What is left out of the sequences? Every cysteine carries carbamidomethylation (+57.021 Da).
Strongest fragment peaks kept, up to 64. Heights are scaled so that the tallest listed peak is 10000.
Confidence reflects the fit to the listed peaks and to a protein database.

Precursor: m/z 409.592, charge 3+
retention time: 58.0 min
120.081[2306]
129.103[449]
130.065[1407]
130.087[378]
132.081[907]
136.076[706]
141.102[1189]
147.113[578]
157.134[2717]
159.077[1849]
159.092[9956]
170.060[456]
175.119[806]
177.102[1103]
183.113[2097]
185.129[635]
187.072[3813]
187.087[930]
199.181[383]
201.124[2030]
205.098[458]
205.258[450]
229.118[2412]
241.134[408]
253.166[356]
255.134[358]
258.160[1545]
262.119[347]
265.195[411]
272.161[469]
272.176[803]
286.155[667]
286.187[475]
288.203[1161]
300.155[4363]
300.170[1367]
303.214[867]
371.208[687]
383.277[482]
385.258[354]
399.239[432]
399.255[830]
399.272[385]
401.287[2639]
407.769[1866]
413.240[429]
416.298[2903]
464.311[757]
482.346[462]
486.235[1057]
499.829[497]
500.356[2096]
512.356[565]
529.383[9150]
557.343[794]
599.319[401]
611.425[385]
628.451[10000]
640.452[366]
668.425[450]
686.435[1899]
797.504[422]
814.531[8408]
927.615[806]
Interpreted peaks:
mz,ion
147.11,y1
303.21,y2
416.30,y3
529.38,y4
265.20,y4++
628.45,y5
814.53,y6
407.77,y6++
927.62,y7
464.31,y7++
499.83,y8++
557.34,y9++
229.12,b2
300.16,b3
413.24,b4
599.32,b5
129.10,y1-H2O
130.09,y1-NH3
286.19,y2-NH3
399.27,y3-NH3
512.36,y4-NH3
611.43,y5-NH3
797.50,y6-NH3
399.26,y6-NH3++
201.12,a2
272.16,a3
157.13,internal AL-CO
159.08,internal DA-CO
185.13,internal AL
187.07,internal DA
258.16,internal WV-CO
272.18,internal LW-CO
286.16,internal WV
300.17,internal LW
371.21,internal ALW
383.28,internal LLR
399.24,internal LWV
482.35,internal VLLR
486.24,internal DALW
159.09,imm W
Candidates:
  LDALWVLLRK 99%
Chemical formula: C59H99N15O13; Theoretical neutral mass: 1225.7547 Da; Matched intensity: 77%; Source protein: Anthrax toxin receptor 1 (ANTXR1, Q9H6X2); Protein positions: 454-463; Order taken from the database: none

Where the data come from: The sample analysed here came from Homo sapiens. Sample details: strain: HEK293; material: cells; method: SILAC labelling; fraction: 13. Digestion of the proteins employed trypsin. Fragment ions were generated by HCD.